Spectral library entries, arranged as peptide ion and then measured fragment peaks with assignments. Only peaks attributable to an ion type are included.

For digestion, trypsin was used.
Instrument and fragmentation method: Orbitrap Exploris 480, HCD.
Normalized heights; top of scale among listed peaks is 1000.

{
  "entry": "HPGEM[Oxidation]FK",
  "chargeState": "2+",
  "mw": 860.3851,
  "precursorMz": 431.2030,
  "masses": [110.072,120.082,129.103,130.087,147.114,235.122,362.673,399.205,422.199,627.284,660.340,724.337],
  "heights": [1000,142,878,195,407,92,167,184,194,89,459,527],
  "label": ["imm. H","imm. F","y1-H2O","y1-NH3","y1","b2","y6^2","precursor-CH4SO^2","precursor-H2O^2","y5","y6-CH4SO","y6"]
}
Est. probability: 90%

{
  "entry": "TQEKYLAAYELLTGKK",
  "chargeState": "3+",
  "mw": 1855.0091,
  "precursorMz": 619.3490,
  "masses": [102.056,129.103,130.087,136.076,147.114,230.116,433.282,476.283,546.363,659.446,788.496,834.440,905.476,951.557,1022.592],
  "heights": [147,1000,117,532,370,152,202,112,320,315,315,154,251,228,97],
  "label": ["imm. E","y1-H2O","y1-NH3","imm. Y","y1","b2","y4","y8^2","y5","y6","y7","b7","b8","y8","y9"]
}
Est. probability: 99%

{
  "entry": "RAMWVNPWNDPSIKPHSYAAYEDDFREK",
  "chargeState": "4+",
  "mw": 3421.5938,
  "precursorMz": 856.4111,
  "masses": [129.103,130.066,136.077,256.146,284.140,322.674,379.694,398.184,428.220,513.211,545.269,579.330,644.337,694.356,718.354,758.381,809.387,864.398,889.082,889.423,928.443,938.422,1028.497,1077.033,1101.505,1134.554,1172.529,1183.058,1191.562,1243.552,1270.586,1284.600,1727.788],
  "heights": [108,60,66,117,84,57,92,87,96,186,163,186,259,93,240,1000,111,169,58,162,56,138,58,516,113,72,101,66,198,66,204,55,96],
  "label": ["y1-H2O","y2-NH3^2","imm. Y","internal-PW-CO","internal-PW","b5^2","b6^2","internal-NPW","b7^2","internal-PWND","b4","y4","b5","y5","y18^3","b6","y6","y14^2","y22^3","y22^3 iso1","y15^2","y7","y17^2","y18^2","y8","y19^2","y9","y20-NH3^2","y20^2","y10","b10","y21^2","y14"]
}
Est. probability: 99%

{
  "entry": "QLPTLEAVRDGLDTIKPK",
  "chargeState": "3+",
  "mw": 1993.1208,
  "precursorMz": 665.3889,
  "masses": [129.103,147.114,171.114,199.109,214.156,224.141,226.158,242.152,244.168,372.263,585.004,586.397,656.892,659.385,721.411,755.404,777.950,828.473,868.001,877.004],
  "heights": [291,39,49,55,423,106,46,143,273,69,330,47,90,201,148,38,116,163,83,1000],
  "label": ["y1-H2O","y1","internal-AV","internal-PT","a2","b2-H2O","y2-H2O","b2","y2","y3","y16^3","y5","y12^2","precursor-H2O^3","y13^2","b14^2","y14^2","y15^2","y16-H2O^2","y16^2"]
}
Est. probability: 99%